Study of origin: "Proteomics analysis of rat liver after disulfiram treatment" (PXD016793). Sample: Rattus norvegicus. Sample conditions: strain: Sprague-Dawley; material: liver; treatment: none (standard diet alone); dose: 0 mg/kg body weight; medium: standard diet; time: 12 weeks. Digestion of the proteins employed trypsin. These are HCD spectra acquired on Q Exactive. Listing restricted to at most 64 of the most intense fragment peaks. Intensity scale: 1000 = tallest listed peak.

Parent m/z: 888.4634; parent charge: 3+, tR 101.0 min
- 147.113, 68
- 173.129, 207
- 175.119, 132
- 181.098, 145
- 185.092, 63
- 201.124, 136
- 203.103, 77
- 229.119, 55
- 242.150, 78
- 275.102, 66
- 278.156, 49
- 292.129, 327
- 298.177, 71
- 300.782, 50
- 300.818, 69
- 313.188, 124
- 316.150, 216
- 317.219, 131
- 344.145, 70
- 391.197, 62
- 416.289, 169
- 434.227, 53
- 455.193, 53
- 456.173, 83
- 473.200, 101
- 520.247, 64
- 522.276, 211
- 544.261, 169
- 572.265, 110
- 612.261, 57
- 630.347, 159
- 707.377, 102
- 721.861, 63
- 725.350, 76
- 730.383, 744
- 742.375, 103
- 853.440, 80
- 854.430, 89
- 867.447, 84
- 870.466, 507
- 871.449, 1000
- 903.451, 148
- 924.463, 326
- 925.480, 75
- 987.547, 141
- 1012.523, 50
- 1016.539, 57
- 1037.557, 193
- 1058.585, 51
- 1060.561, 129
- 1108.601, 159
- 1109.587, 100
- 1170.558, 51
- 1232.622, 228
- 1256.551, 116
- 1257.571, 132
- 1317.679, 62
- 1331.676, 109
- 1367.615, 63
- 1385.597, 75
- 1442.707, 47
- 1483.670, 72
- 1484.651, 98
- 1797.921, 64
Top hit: SLDLDPSKTNVSGGAIALGHPLGGSGSR
ID confidence: 0.90
PTMs: none | Molecular formula: C112H187N35O40 | Calculated monoisotopic mass: 2662.3675 Da | Error: +0.3 ppm | Intensity explained: 40% | Bond coverage: 11 of 27 | Protein match: 3-ketoacyl-CoA thiolase, mitochondrial (Acaa2, P13437) | Location: 333-360
Ions assigned: [(173.129, "a2"), (175.119, "y1"), (201.124, "b2"), (242.150, "internal GAI"), (313.188, "internal PSK"), (316.150, "b3"), (344.145, "internal DLD"), (434.227, "y9++"), (520.247, "y6"), (544.261, "b5"), (721.861, "b15++"), (730.383, "y8"), (867.447, "y9"), (870.466, "b18++"), (924.463, "y10"), (1037.557, "y11"), (1060.561, "y23++"), (1108.601, "y12"), (1442.707, "b15")]